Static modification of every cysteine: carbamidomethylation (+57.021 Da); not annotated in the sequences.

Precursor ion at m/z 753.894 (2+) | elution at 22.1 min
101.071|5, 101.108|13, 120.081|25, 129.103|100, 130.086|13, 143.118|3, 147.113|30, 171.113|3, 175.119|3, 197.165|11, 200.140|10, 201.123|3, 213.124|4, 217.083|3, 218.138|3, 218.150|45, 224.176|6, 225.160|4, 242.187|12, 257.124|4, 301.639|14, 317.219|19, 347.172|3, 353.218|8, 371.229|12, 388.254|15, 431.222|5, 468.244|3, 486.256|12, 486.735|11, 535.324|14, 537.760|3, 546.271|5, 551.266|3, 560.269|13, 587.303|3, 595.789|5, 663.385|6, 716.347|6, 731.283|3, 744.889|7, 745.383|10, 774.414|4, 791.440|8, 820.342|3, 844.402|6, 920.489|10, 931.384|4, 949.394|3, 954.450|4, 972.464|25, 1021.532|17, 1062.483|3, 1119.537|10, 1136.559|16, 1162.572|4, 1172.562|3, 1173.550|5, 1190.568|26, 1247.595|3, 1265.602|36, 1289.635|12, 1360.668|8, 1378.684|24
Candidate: KLEDTEQQFAVAK
Chance of being right: 99%
Theoretical neutral mass: 1505.7726 Da
Share of listed intensity explained: 91%
Backbone bonds with an ion: 12 of 12
Observed mass: 1505.773 Da
Order taken from the database: none
Labelled peaks: 147.113 -> y_1 | 218.150 -> y_2 | 317.219 -> y_3 | 388.254 -> y_4 | 535.324 -> y_5 | 663.385 -> y_6 | 791.440 -> y_7 | 920.489 -> y_8 | 1021.532 -> y_9 | 1136.559 -> y_10 | 1265.602 -> y_11 | 1378.684 -> y_12 | 242.187 -> b_2 | 371.229 -> b_3 | 486.256 -> b_4 | 587.303 -> b_5 | 716.347 -> b_6 | 844.402 -> b_7 | 972.464 -> b_8 | 486.735 -> b_8 2+ | 1119.537 -> b_9 | 560.269 -> b_9 2+ | 1190.568 -> b_10 | 595.789 -> b_10 2+ | 1289.635 -> b_11 | 1360.668 -> b_12 | 129.103 -> y_1-H2O | 130.086 -> y_1-NH3 | 200.140 -> y_2-H2O | 201.123 -> y_2-NH3 | 774.414 -> y_7-NH3 | 1247.595 -> y_11-H2O | 224.176 -> b_2-H2O | 225.160 -> b_2-NH3 | 353.218 -> b_3-H2O | 468.244 -> b_4-H2O | 954.450 -> b_8-H2O | 551.266 -> b_9-H2O 2+ | 1172.562 -> b_10-H2O | 1173.550 -> b_10-NH3 | 101.108 -> a_1 | 1162.572 -> a_10 | 744.889 -> parent-H2O 2+ | 745.383 -> parent-NH3 2+ | 143.118 -> int. AV-CO | 171.113 -> int. AV | 217.083 -> int. DT | 257.124 -> int. QQ | 347.172 -> int. QFA | 101.071 -> imm(Q) | 120.081 -> imm(F)

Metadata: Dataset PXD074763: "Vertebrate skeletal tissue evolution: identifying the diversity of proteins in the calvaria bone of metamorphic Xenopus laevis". The sample analysed here came from Xenopus laevis. The study characterises the protein composition of calvaria (frontoparietal) bone from metamorphic Xenopus laevis tadpoles, to compare variation between sister proteins produced by gene duplication. Bone matrix proteins were extracted sequentially with guanidine (E1) and then EDTA (E2) and analysed by shotgun proteomics. The digest was prepared with trypsin. Recorded with HCD fragmentation (instrument: Q Exactive HF-X).